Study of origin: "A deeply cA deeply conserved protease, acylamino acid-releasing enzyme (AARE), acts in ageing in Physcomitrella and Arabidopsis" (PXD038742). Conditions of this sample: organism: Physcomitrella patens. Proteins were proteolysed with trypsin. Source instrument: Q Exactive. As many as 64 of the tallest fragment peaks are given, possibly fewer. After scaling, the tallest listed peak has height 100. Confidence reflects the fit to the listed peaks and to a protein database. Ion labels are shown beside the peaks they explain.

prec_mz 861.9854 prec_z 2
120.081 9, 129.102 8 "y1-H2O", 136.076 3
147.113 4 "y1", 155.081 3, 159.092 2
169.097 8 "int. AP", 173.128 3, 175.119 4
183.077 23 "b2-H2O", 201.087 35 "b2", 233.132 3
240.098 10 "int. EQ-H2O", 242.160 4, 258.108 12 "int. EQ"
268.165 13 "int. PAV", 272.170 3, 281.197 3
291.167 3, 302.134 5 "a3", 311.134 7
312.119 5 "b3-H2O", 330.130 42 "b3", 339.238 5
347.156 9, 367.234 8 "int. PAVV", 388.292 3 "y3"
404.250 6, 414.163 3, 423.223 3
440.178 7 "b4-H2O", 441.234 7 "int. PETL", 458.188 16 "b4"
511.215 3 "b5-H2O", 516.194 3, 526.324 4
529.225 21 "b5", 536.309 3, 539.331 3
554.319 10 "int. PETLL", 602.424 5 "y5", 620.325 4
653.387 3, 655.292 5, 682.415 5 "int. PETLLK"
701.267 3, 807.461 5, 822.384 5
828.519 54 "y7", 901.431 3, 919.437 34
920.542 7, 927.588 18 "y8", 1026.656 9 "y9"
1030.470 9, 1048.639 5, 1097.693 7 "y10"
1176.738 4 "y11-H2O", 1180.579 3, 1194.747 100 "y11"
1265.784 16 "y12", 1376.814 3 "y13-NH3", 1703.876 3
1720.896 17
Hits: {"(+42.01)-SAEQAPAVVPETLLKK": "very strong, 99%"}
Error: -0.1 ppm | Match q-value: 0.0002 | Source protein: 60S ribosomal protein L7 (LOC112293046, A9RG91) | Location: 2-17 | Precursor neutral mass: 1721.956 Da | Residues the ladder does not order: S1-A2, P10-E11, T12-L13, L14-K15
Likely co-fragmented peptide: SNTETGEIAGTFESIQPSDTDLGSK (3+), giving y3 291.167, y4 404.250, y6 620.325, y8 822.384, y9 919.437